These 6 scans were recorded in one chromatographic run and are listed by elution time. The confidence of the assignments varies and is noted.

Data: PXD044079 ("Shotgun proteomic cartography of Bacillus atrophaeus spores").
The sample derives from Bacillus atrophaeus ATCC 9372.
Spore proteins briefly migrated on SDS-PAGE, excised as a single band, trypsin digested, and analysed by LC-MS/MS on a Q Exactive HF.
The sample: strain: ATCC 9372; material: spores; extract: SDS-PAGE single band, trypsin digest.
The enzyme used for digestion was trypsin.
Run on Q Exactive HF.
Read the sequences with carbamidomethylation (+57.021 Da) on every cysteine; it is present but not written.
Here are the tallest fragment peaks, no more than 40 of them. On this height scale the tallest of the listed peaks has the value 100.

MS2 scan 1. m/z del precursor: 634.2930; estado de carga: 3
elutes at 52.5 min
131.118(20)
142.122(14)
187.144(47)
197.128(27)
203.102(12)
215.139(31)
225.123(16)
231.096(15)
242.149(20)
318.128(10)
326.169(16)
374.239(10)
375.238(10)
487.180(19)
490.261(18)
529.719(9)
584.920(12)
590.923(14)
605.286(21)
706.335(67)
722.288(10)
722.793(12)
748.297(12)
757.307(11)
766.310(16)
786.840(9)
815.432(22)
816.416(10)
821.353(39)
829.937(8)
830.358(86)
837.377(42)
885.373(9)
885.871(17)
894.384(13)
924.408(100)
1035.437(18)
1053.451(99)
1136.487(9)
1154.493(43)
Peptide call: LQSGSGFEELPENEKAK plus a calcium ion in place of two protons (+37.947 Da), site not determined, probability 40%
Annotated peaks: 830.358 y15^2, 821.353 y15-H2O^2, 815.432 y7, 242.149 b2, 885.871 y16-NH3^2, 225.123 b2-NH3, 894.384 y16^2, 786.840 y14^2, 885.373 y16-H2O^2

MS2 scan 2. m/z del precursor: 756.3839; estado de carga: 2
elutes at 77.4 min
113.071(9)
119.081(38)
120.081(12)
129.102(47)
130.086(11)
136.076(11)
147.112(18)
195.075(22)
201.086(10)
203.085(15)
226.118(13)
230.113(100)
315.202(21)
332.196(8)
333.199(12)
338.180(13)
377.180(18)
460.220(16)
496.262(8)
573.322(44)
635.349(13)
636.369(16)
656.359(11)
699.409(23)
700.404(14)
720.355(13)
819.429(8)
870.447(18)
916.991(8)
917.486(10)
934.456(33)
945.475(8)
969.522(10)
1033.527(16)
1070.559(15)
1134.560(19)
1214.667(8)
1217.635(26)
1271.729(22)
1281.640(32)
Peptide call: TQFTVDVM(+15.99)PETVK via the M+1 peak, probability 90%
Annotated peaks: 230.113 b2, 129.102 y1-H2O, 573.322 y5, 934.456 y8, 1281.640 y11, 1217.635 y11-CH4SO, 1134.560 y10, 377.180 b3, 147.112 y1, 1033.527 y9, 460.220 b4-H2O, 720.355 y6, 120.081 immonium F, 130.086 y1-NH3, 656.359 y6-CH4SO, 969.522 y9-CH4SO, 819.429 y7

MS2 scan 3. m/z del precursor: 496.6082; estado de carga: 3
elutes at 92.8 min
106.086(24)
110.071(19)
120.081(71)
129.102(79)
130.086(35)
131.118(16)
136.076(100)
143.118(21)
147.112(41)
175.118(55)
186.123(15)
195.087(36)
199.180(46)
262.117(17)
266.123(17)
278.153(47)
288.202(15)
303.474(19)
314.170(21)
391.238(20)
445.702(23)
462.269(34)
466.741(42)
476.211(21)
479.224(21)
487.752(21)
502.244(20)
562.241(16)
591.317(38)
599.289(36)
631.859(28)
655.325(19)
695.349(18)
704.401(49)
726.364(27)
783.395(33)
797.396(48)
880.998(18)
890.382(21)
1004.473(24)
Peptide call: NNVRDIALEALMK via the M+1 peak, probability 99%
Annotated peaks: 129.102 y1-H2O, 704.401 y6, 278.153 y2, 147.112 y1, 591.317 y5, 599.289 b5, 130.086 y1-NH3, 462.269 y4, 314.170 internal ALE, 391.238 y3, 695.349 b6-NH3

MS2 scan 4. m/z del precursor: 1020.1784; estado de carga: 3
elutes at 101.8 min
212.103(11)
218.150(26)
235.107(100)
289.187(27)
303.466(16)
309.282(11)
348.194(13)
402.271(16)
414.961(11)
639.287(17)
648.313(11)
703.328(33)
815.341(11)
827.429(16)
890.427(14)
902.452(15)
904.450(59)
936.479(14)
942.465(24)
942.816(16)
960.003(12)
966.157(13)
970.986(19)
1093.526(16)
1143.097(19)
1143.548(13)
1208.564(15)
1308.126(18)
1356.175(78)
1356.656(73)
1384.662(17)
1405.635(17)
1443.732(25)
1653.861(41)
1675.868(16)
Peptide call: YALPNSEVMIHQPLGGAQGQATEIEIAAK, carrying a sodium ion in place of a proton (+21.982 Da) at an undetermined site, probability 40%
Annotated peaks: 235.107 b2, 1356.175 y26^2, 904.450 y26^3, 1653.861 y17, 703.328 b12^2, 289.187 y3, 218.150 y2, 1443.732 y15, 1405.635 b12, 402.271 y4, 348.194 b3, 1143.548 b22^2, 960.003 y19^2, 212.103 internal PN

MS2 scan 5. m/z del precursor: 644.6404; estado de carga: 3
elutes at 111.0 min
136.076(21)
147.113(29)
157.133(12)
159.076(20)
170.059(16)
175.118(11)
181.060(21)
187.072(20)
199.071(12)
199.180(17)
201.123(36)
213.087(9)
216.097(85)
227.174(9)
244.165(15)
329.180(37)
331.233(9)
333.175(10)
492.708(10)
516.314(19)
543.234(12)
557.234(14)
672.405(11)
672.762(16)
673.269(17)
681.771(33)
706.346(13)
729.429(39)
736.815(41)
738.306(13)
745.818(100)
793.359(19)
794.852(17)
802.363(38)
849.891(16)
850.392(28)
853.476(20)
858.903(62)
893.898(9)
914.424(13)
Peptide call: SQLIPFMEELMNKGEK and a potassium ion in place of a proton (+37.956 Da), position not fixed by the fragments, probability 40%
Annotated peaks: 745.818 y12^2, 216.097 b2, 858.903 y14^2, 736.815 y12-H2O^2, 802.363 y13^2, 329.180 b3, 147.113 y1, 850.392 y14-NH3^2, 159.076 internal GE-CO, 187.072 internal GE, 793.359 y13-H2O^2, 199.180 internal LI-CO, 849.891 y14-H2O^2, 706.346 y6, 914.424 y15-NH3^2, 199.071 b2-NH3, 333.175 y3, 227.174 internal LI

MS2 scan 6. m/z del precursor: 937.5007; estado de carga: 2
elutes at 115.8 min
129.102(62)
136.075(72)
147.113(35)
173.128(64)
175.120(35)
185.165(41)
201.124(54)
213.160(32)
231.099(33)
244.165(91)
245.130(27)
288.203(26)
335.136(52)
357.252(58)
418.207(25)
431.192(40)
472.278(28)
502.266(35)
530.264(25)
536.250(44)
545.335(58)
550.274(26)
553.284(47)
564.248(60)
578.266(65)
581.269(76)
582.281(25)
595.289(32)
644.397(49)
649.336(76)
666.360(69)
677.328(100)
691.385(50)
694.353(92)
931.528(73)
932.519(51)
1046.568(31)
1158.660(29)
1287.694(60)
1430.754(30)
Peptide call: SLTN(+0.98)GIENITWVGVELK, probability 85%
Annotated peaks: 931.528 y8, 173.128 a2, 129.102 y1-H2O, 1287.694 y11, 545.335 y5, 201.124 b2, 644.397 y6, 147.113 y1, 1158.660 y10